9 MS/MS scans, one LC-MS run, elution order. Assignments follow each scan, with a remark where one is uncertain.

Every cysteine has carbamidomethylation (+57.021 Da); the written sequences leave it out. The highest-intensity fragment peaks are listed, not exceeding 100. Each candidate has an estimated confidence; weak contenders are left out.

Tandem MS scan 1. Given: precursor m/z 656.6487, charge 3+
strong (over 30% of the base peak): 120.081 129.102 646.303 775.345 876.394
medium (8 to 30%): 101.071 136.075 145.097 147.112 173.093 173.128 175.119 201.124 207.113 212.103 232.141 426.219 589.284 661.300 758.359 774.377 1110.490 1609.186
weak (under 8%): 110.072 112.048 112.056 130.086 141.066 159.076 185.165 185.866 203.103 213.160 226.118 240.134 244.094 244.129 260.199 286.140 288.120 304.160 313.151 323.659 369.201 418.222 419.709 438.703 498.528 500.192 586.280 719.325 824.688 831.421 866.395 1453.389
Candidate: TADKVDGAVSFTEGYGHGR at M+1
How sure: high, 99%
Also possible: none close
Modifications: none; Molecular formula: C84H127N25O30; Bond coverage: 12 of 18
Fragment ions: F immonium 120.08 | y8 876.39 | y6 646.30 | y7 775.35 | Y immonium 136.08 | a2 145.10 | b2 173.09 | y1 175.12 | b8 758.36 | y10 1110.49 | y4 426.22 | y2 232.14 | y5 589.28 | b3 288.12 | y3 369.20 | H immonium 110.07 | y16-H2O++ 831.42 | y6++ 323.66 | y8++ 438.70 | int. DK 244.13 | int. DGA 244.09

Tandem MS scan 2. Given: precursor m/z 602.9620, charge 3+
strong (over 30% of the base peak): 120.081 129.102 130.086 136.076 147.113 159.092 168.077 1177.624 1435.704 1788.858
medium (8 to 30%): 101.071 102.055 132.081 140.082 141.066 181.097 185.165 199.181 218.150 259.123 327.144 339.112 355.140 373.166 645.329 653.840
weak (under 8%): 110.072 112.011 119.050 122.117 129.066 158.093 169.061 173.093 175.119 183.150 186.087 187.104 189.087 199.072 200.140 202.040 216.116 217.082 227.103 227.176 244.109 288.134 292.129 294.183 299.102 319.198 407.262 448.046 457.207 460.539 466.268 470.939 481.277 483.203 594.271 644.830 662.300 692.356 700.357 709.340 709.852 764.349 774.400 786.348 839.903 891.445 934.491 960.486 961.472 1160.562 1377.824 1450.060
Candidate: QGWEESELRPEFTAK
How sure: high, 99%
Also possible: none close
Modifications: none; Molecular formula: C80H119N21O27; Bond coverage: 11 of 14
Fragment ions: W immonium 159.09 | y1-H2O 129.10 | y1 147.11 | y10 1177.62 | y12 1435.70 | y1-NH3 130.09 | F immonium 120.08 | b2-H2O 168.08 | y11++ 653.84 | y2 218.15 | b3-NH3 355.14 | E immonium 102.06 | a1 101.07 | y11-NH3++ 645.33 | b2 186.09 | y8++ 481.28 | y12-NH3++ 709.85 | b2-NH3 169.06 | b11-H2O++ 662.30 | b13-H2O++ 786.35 | y2-H2O 200.14 | y6 692.36 | y14++ 839.90 | a2 158.09 | y4 466.27 | y3 319.20 | int. GW 244.11 | y11-H2O++ 644.83 | int. ES-H2O 199.07 | int. TA 173.09 | int. PE 227.10 | b4-H2O 483.20 | int. ES 217.08 | int. ES-CO 189.09

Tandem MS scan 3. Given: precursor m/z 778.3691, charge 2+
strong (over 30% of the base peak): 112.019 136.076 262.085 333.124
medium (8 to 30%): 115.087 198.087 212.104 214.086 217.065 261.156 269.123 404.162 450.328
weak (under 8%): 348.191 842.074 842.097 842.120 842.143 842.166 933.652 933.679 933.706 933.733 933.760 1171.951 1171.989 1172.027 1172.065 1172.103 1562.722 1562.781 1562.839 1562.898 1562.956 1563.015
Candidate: no reliable match

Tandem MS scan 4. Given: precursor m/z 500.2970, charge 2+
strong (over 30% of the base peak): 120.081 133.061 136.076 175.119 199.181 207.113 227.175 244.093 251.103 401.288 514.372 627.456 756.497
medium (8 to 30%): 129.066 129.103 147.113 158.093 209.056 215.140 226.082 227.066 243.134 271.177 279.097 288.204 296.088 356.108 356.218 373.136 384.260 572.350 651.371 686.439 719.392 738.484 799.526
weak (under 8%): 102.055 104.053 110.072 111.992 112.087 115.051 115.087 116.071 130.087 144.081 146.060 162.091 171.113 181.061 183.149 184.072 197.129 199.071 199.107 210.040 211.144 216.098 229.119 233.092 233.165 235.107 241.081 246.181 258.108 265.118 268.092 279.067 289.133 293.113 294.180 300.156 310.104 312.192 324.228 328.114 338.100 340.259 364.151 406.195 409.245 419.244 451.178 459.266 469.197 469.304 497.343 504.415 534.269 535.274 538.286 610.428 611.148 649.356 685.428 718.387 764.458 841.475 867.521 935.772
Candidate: NEEILLLR
How sure: high, 99%
Also possible: none close
Modifications: none; Molecular formula: C44H78N12O14; Bond coverage: 6 of 7
Fragment ions: y6 756.50 | y1 175.12 | y5 627.46 | y4 514.37 | b2 244.09 | y3 401.29 | int. IL-CO 199.18 | int. IL 227.18 | b2-NH3 227.07 | int. EIL 356.22 | int. EI 243.13 | y2-NH3 271.18 | b3 373.14 | y2 288.20 | b3-NH3 356.11 | y6-H2O 738.48 | y1-NH3 158.09 | b2-H2O 226.08 | y3-NH3 384.26 | int. EI-CO 215.14 | a2 216.10 | int. ILL 340.26 | E immonium 102.06 | int. EILL 469.30 | y4-NH3 497.34 | b4-NH3 469.20 | R-NH3 immonium 112.09 | y5-NH3 610.43

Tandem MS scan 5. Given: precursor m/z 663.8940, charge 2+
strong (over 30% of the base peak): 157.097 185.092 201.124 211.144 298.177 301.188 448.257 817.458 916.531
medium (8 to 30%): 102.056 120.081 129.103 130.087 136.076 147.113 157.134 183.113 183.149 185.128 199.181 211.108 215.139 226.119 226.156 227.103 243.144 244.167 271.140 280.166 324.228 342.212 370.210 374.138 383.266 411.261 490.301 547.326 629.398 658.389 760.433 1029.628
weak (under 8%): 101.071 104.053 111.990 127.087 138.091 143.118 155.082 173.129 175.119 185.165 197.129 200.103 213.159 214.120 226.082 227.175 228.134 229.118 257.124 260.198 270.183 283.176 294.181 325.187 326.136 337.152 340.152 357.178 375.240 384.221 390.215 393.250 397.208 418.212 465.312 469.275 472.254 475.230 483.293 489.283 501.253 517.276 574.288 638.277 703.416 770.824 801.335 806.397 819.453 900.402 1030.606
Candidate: SPLLVGGGVVFGPK
How sure: high, 99%
Also possible: none close
Modifications: none; Molecular formula: C63H103N15O16; Bond coverage: 11 of 13
Fragment ions: b3 298.18 | y9 817.46 | b2 185.09 | y10 916.53 | y4 448.26 | a2 157.10 | y3 301.19 | int. PL 211.14 | y1-H2O 129.10 | b4 411.26 | b3-H2O 280.17 | y5 547.33 | int. PL-CO 183.15 | int. VGGG 271.14 | a4 383.27 | y2 244.17 | y1 147.11 | F immonium 120.08 | y8 760.43 | int. PLL 324.23 | int. LL-CO 199.18 | y2-H2O 226.16 | y1-NH3 130.09 | int. LL 227.18 | int. LV-CO 185.17 | b4-H2O 393.25 | int. GP 155.08 | int. GP-CO 127.09 | y7 703.42 | int. LV 213.16 | a3 270.18 | int. VGG 214.12 | y3-H2O 283.18

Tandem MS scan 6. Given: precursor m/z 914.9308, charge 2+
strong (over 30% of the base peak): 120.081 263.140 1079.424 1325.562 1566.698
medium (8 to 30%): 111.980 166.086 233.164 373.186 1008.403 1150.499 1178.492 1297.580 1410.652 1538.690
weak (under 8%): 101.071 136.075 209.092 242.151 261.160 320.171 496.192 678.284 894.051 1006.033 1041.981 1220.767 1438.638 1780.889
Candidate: YRENDNSEAVFIQPF
How sure: high, 99%
Also possible: none close
Modifications: none; Molecular formula: C82H117N21O27; Bond coverage: 9 of 14
Fragment ions: y2 263.14 | F immonium 120.08 | b13 1566.70 | b9 1079.42 | b11 1325.56 | a12 1410.65 | b10 1178.49 | a10 1150.50 | a11 1297.58 | b8 1008.40 | y3-H2O 373.19 | int. FI-CO 233.16 | y1 166.09 | b5 678.28 | b12 1438.64 | int. FI 261.16 | b8-NH3++ 496.19 | Q immonium 101.07 | b2 320.17 | Y immonium 136.08

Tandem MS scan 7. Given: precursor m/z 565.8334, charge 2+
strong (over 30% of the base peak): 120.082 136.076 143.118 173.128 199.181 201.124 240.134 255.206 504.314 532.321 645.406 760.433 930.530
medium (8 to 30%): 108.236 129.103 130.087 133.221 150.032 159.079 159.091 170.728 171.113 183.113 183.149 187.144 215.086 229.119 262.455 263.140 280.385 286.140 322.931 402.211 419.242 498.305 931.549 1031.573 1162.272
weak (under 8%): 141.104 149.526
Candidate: VTGIDLIRPF
How sure: high, 99%
Also possible: none close
Modifications: none; Molecular formula: C53H87N13O14; Bond coverage: 7 of 9
Fragment ions: y8 930.53 | y6 760.43 | a2 173.13 | b3-H2O 240.13 | y5 645.41 | F immonium 120.08 | b2 201.12 | y4 532.32 | int. GI-CO 143.12 | int. GID 286.14 | y2 263.14 | y9 1031.57 | b2-H2O 183.11 | y3-NH3 402.21 | int. GI 171.11 | y3 419.24 | int. DLIR 498.31 | int. ID 229.12

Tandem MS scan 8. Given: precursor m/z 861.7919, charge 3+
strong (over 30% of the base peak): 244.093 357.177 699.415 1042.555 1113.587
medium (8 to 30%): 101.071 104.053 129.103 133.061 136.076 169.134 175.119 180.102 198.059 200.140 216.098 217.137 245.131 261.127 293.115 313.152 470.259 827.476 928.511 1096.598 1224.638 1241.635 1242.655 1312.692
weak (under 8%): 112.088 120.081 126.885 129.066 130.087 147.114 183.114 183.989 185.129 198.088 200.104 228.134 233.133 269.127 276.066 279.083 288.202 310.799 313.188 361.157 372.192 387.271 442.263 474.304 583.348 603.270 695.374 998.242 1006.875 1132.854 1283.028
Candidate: N(deam)QILIQSGTAMLAQANTQPQSVIR
How sure: fairly high, 85%
Also possible: NQ(deam)ILIQSGTAMLAQANTQPQSVIR (very low, 15%)
The site of the modification is ambiguous.
Modifications: deamidation on N1; Molecular formula: C109H187N33O37S; Bond coverage: 15 of 23
Fragment ions (top candidate): y6 699.42 | b2 244.09 | y10 1113.59 | b3 357.18 | y9 1042.56 | b4 470.26 | int. ML-CO 217.14 | y11 1241.64 | y1 175.12 | y7 827.48 | a2 216.10 | M immonium 104.05 | int. ML 245.13 | y12 1312.69 | y8 928.51 | Q immonium 101.07 | y11-NH3 1224.64 | int. PQS 313.15 | int. AQ 200.10 | y4 474.30 | y3 387.27 | int. LA 185.13 | b5 583.35 | y2 288.20 | int. LAQ 313.19 | R-NH3 immonium 112.09 | a4 442.26

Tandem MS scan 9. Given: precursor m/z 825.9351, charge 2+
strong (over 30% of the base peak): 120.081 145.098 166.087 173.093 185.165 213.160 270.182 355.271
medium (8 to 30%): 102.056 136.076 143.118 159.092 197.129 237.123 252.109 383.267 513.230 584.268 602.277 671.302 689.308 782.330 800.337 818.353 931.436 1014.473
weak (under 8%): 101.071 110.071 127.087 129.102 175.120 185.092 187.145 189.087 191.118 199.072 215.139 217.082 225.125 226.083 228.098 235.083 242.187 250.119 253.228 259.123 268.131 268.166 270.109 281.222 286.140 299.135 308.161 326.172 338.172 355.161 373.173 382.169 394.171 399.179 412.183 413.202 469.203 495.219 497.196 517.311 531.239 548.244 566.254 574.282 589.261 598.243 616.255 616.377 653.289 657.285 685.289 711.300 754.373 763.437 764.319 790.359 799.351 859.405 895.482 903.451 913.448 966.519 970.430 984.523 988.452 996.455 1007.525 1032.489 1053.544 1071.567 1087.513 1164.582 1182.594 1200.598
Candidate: LVGIPSTSGTASEITAF
How sure: high, 99%
Also possible: none close
Modifications: none; Molecular formula: C73H119N17O26; Bond coverage: 7 of 16
Fragment ions: b3 270.18 | b2 213.16 | a2 185.17 | a4 355.27 | y1 166.09 | F immonium 120.08 | y2 237.12 | E immonium 102.06 | b4 383.27 | int. PST-H2O 268.13 | int. PSTSGT 531.24 | int. PST 286.14 | int. PSTS 373.17 | int. GIP 268.17 | y3 338.17 | b10-H2O 895.48 | a3 242.19 | b11-H2O 966.52 | b12 1071.57 | b13-H2O 1182.59

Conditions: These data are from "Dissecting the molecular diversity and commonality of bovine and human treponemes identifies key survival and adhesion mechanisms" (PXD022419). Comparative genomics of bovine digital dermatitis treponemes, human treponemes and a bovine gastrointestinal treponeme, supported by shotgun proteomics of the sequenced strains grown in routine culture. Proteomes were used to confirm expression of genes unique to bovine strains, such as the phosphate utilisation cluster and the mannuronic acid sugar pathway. Conditions of this sample: organism: Treponema pedis; material: cell pellet. Proteins were subjected to digestion with trypsin. Acquired on Q Exactive.